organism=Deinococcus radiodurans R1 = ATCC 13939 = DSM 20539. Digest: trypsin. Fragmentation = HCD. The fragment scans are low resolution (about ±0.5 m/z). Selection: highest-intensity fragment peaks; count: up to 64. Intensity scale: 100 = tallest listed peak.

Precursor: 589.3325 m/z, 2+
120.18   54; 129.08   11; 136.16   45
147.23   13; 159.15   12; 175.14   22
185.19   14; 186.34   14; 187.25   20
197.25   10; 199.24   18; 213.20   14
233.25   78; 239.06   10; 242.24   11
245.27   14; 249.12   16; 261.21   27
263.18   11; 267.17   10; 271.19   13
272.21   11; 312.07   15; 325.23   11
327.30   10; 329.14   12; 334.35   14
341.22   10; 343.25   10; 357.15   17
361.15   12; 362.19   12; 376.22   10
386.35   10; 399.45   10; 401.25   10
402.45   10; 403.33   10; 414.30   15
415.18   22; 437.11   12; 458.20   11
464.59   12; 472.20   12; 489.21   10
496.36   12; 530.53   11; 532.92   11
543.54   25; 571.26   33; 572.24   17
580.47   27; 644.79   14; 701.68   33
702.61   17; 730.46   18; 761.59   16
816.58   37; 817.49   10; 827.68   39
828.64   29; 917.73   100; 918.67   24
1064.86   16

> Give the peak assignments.
m/z 175.14: y1 +R
m/z 401.25: y3 +LL
m/z 543.54: y5 +AA
m/z 701.68: y7 +GT
m/z 816.58: y8 +D
m/z 917.73: y9 +T
m/z 1064.86: y10 +F
m/z 532.92: y10^2
m/z 261.21: b2 +IF
m/z 362.19: b3 +T
m/z 233.25: a2
m/z 334.35: a3
m/z 580.47: precursor-H2O^2
m/z 120.18: imm F
m/z 702.61: y7 13C
m/z 817.49: y8 13C
m/z 918.67: y9 13C

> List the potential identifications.
1) IFTDGTAALLR | firm, 99%